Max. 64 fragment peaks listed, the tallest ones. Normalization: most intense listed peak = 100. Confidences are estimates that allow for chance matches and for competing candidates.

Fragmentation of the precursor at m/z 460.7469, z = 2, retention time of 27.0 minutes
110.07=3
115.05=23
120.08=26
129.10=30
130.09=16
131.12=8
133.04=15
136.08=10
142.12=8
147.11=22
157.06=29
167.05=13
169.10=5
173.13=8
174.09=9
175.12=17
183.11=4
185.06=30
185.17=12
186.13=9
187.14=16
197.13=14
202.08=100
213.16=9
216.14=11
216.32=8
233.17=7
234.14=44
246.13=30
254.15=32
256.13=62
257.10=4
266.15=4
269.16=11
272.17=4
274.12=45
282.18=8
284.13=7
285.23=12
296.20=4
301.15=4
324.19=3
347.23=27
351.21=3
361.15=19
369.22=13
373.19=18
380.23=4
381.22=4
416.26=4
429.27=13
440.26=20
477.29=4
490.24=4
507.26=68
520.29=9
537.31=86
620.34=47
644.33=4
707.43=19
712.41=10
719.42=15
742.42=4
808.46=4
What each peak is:
147.11  y1 +K
234.14  y2 +S
347.23  y3 +L
507.26  y4 +C[Carbamidomethyl]
620.34  y5 +L
719.42  y6 +V
202.08  b2 +SN
301.15  b3 +V
129.10  y1-H2O
130.09  y1-NH3
216.14  y2-H2O
490.24  y4-NH3
351.21  y6-H2O²⁺
185.06  b2-NH3
284.13  b3-NH3
174.09  a2
361.15  int C[Carbamidomethyl]LS
373.19  int VLC[Carbamidomethyl]
133.04  immonium C(cam)
Likeliest peptide: SNVLC[Carbamidomethyl]LSK
Posterior probability: 99%
Alternative assignments: nothing close
Modifications: carbamidomethylation on C5 | Share of listed intensity explained: 43% | Cleavages seen: 6 of 7 | Protein match: Elongation factor 2 (Eef2, P58252) | Residues: 587-594 | Organism: Mus musculus | Residues the ladder does not order: S1-N2

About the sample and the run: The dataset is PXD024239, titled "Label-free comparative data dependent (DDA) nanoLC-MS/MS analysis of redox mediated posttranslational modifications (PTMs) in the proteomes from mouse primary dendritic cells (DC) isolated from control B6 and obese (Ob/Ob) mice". Species: Mus musculus. Enzymatic digestion was performed using trypsin. The instrument was Q Exactive HF.